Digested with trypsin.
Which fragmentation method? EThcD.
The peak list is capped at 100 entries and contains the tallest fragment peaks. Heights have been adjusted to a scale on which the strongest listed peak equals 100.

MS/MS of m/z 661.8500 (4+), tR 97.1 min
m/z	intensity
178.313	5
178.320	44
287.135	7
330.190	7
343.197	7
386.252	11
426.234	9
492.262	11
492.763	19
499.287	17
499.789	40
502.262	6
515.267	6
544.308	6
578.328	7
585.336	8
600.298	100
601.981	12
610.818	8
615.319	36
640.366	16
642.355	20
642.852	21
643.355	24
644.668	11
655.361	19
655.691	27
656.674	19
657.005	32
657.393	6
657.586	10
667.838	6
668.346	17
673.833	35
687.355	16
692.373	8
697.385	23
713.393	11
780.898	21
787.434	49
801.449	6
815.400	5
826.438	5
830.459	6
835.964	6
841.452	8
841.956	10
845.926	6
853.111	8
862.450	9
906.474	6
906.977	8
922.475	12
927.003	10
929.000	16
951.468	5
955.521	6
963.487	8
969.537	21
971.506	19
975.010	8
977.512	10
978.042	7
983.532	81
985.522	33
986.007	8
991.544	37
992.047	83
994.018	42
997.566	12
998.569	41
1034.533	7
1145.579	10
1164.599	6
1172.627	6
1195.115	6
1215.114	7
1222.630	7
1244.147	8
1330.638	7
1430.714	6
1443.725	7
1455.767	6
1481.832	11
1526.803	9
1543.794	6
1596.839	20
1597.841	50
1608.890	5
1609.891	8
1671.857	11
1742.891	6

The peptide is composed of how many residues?
Number of residues: 24.

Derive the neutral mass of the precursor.
Neutral mass: 2643.371 Da; formula: (m/z − 1.00728) × 4.

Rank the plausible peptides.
{"AKDVFNAAEKENLM(ox)ILQAGPDVVR": "firm"}

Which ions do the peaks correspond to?
* 585.336 = y5
* 642.355 = y6 +G
* 713.393 = y7 +A
* 841.452 = y8 +Q
* 985.522 = y18++
* 841.956 = z15++
* 906.474 = z16++ +E
* 977.512 = z18++ +AA
* 1034.533 = z19++ +N
* 1215.114 = z22++ +DVF
* 853.111 = z23+++ +K
* 1430.714 = b13
* 845.926 = b15++ +M(ox)I
* 601.981 = b16+++ +L
* 644.668 = b17+++ +Q
* 668.346 = b18+++ +A
* 687.355 = b19+++ +G
* 578.328 = c5
* 692.373 = c6 +N
* 963.487 = c9 +AAE
* 610.818 = c11++ +KE
* 667.838 = c12++ +N
* 975.010 = c17++
* 1244.147 = c23++
* 655.361 = y12-H2O++
* 826.438 = z8+H
* 657.586 = parent-NH3++++
* 906.977 = z16++ iso1